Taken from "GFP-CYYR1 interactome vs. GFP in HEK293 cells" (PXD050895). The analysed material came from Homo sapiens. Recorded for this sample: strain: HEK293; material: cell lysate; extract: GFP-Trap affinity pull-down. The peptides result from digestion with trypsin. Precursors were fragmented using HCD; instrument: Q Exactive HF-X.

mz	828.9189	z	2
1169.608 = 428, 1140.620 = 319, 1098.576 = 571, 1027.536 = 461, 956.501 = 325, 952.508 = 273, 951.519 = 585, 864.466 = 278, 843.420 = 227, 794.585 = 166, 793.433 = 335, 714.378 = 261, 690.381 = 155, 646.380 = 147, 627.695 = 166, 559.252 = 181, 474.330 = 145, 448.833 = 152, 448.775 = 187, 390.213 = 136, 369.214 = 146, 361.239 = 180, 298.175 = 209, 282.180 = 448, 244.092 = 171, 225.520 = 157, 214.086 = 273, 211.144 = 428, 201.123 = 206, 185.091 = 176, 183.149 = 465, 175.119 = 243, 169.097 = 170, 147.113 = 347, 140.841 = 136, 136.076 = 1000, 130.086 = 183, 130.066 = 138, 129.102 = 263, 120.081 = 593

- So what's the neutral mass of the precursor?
  M = (m/z − 1.00728) × 2 = 1655.823 Da.

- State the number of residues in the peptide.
  Residue count: 16.

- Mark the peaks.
  imm(F) at 120.081 | y1-H2O at 129.102 | y1-NH3 at 130.086 | y1 at 147.113 | PLA internal at 282.180 | SPL internal at 298.175 | y3 at 361.239 | SPLA internal at 369.214 | y4 at 474.330 | b6 at 559.252 | y6 at 646.380 | y13^2 at 690.381 | y7 at 793.433 | y8 at 864.466 | y9 at 951.519 | y10 at 1098.576 | y11 at 1169.608

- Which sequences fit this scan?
  SCSPLAFSAFGDLTIK (0.99)

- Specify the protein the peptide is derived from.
  Multivesicular body subunit 12A (MVB12A, Q96EY5), residues 230 to 245.

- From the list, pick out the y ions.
  y1, y3, y4, y6, y7, y8, y9, y10, y11 and y13.

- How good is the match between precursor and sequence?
  The computed m/z is 828.9187; the error is therefore +0.2 ppm.

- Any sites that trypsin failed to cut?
  None present.